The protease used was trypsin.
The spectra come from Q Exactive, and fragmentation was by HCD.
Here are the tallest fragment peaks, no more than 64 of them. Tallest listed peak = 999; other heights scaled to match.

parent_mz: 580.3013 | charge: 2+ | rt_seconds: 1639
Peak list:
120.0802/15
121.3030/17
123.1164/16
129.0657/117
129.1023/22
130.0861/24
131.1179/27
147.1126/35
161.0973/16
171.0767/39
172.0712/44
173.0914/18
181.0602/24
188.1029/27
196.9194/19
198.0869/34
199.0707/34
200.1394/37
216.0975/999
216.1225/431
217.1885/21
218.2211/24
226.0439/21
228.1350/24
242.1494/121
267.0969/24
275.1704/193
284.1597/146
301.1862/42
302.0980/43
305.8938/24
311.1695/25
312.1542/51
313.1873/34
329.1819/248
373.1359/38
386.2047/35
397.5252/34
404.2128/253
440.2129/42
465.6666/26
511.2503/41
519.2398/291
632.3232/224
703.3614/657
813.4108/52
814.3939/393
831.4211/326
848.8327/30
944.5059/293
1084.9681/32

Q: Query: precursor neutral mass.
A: First m/z − 1.00728, then × 2: 1158.588 Da.

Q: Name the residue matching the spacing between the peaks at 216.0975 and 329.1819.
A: For a gap of 113.0844, the match is leucine or isoleucine (L/I), with residue mass 113.0841.

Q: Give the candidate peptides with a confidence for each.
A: TNIQAIDEGAK
Reliability: 99%

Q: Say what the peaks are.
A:
- b2, 216.0975
- y7, 703.3614
- y8-17, 814.3939
- y8, 831.4211
- y9, 944.5059
- y5, 519.2398
- y4, 404.2128
- b3, 329.1819
- y6, 632.3232
- y3, 275.1704
- internal-IQ, 242.1494
- internal-GA, 129.0657
- y8-18, 813.4108
- b3-17, 312.1542
- internal-DEG, 302.0980
- a3, 301.1862
- b4-17, 440.2129
- b5-17, 511.2503
- internal-DEGA, 373.1359
- y2-18, 200.1394
- y1, 147.1126
- y4-18, 386.2047
- internal-IQA, 313.1873
- b2-17, 199.0707
- b2-18, 198.0869
- a2, 188.1029
- b3-18, 311.1695
- y1-17, 130.0861
- internal-NI, 228.1350
- y1-18, 129.1023

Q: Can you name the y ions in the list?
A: y1, y3, y4, y5, y6, y7, y8 and y9.

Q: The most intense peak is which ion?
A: Ion b2 is the peak at m/z 216.0975: the first 2 residues (TN), charge 1+.

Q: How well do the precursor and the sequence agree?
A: The calculated value is m/z 580.3013, and the resulting error is 0.0 ppm.